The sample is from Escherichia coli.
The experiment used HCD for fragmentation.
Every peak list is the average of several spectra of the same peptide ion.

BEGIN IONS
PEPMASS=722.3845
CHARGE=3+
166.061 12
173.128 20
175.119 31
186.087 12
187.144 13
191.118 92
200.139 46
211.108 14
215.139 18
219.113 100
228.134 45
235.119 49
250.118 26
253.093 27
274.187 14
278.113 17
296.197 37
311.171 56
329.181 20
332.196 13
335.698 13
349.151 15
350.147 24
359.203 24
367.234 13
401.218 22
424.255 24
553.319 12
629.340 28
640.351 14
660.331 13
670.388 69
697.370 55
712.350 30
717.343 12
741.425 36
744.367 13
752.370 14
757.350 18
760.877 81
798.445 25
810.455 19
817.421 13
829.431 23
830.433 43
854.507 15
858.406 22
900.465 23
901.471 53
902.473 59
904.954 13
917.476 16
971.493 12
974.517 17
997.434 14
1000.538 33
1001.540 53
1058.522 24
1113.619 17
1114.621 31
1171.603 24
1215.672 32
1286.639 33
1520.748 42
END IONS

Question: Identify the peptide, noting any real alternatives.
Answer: FALSILPHDLSINDYYRK, confident, 99%

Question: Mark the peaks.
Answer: 219.11 [b2] | 191.12 [a2] | 760.88 [y12^2] | 1520.75 [y12] | 1000.54 [y17-H2O^2] | 1286.64 [y10] | 712.35 [y11^2] | 629.34 [y4] | 1171.60 [y9] | 350.15 [internal PHD] | 1058.52 [y8] | 858.41 [y6] | 401.22 [b4-H2O] | 917.48 [y15^2] | 752.37 [y12-NH3^2] | 332.20 [b3] | 817.42 [y13^2] | 744.37 [y5] | 971.49 [y7]